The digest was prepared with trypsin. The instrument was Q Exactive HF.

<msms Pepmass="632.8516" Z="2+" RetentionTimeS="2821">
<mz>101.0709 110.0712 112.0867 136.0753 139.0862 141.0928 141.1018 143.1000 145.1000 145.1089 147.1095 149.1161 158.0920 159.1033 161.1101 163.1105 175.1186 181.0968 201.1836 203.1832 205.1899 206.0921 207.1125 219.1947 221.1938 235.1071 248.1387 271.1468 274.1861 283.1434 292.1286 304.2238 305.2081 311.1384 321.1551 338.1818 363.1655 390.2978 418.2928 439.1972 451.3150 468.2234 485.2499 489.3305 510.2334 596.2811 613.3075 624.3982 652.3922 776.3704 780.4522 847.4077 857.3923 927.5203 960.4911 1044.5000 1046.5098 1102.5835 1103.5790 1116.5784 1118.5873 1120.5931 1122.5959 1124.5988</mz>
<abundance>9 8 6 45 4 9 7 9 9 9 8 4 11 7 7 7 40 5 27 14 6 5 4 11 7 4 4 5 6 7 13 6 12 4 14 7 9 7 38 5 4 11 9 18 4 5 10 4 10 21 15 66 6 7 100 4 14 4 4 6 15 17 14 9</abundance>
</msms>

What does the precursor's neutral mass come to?
1263.689 Da = 2 × (m/z − 1.00728).

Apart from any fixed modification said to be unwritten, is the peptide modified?
Yes (an iTRAQ 8-plex tag on the N-terminus).

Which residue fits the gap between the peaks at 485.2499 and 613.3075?
The interval measures 128.0576 and matches glutamine (Q), residue mass 128.0586.

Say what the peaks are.
175.1186 y(1) | 338.1818 y(2) | 485.2499 y(3) | 613.3075 y(4) | 776.3704 y(5) | 847.4077 y(6) | 418.2928 b(1) | 489.3305 b(2) | 652.3922 b(3) | 780.4522 b(4) | 927.5203 b(5) | 158.0920 y(1)-NH3 | 321.1551 y(2)-NH3 | 468.2234 y(3)-NH3 | 596.2811 y(4)-NH3 | 390.2978 a(1) | 624.3982 a(3) | 207.1125 int(AY-CO) | 235.1071 int(AY) | 283.1434 int(FY-CO) | 292.1286 int(YQ) | 311.1384 int(FY) | 363.1655 int(AYQ) | 439.1972 int(YQF) | 510.2334 int(AYQF) | 101.0709 imm(Q) | 112.0867 imm(R-NH3) | 136.0753 imm(Y)

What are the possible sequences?
[+304.2054]-IAYQFYR
Probability: 99%

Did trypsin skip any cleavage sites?
No site was missed.

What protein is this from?
Photosystem I reaction center subunit II, chloroplastic (CFC21_068363, A0A9R1KPK5), residues 145 to 151 (other genes whose proteins hold it: 2).

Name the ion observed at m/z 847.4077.
Assignment for m/z 847.4077: y(6), i.e. the last 6 residues (AYQFYR), charge 1+.

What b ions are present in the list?
b1, b2, b3, b4 and b5.